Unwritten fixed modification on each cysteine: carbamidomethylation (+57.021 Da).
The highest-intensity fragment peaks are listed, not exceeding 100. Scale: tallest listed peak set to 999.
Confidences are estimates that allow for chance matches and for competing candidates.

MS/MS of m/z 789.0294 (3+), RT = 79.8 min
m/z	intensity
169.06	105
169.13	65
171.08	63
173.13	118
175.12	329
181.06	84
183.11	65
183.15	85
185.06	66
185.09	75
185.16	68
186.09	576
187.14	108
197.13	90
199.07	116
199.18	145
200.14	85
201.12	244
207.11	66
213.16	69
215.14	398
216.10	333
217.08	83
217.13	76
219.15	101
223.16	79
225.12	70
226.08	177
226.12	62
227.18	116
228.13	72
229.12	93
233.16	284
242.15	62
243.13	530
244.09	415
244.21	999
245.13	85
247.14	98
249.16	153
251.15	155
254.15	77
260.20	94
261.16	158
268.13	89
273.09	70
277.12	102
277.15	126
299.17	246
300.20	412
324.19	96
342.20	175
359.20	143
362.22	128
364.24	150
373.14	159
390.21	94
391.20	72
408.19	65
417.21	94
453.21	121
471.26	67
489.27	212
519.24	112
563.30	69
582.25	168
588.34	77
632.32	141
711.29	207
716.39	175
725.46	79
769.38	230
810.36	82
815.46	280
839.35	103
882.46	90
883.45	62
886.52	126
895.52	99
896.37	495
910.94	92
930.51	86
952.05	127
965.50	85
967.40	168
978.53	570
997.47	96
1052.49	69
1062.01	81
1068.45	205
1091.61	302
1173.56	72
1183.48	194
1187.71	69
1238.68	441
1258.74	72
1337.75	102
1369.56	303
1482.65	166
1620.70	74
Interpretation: NEEFILHLWDTAGQEEYDR
Estimated probability: 99%
Modified residues: none; Mass error: +0.2 ppm; Bonds covered: 14 of 18; Observed mass: 2364.066 Da
Fragment annotation: 175.12 (y1), 216.10 (a2), 226.08 (b2-H2O), 244.09 (b2), 364.24 (internal ILH), 373.14 (b3), 453.21 (y3), 582.25 (y4), 711.29 (y5), 810.36 (y13^2), 839.35 (y6), 896.37 (y7), 967.40 (y8), 1052.49 (y17-H2O^2), 1068.45 (y9), 1183.48 (y10), 1369.56 (y11), 1482.65 (y12)

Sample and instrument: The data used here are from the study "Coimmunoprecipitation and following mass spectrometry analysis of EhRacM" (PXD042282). Origin (species): Entamoeba histolytica HM-1:IMSS. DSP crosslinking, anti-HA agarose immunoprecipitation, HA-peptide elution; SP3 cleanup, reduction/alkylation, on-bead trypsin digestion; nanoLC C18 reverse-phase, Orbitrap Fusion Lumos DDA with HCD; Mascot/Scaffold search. The protease used was trypsin. MS used: Orbitrap Fusion Lumos.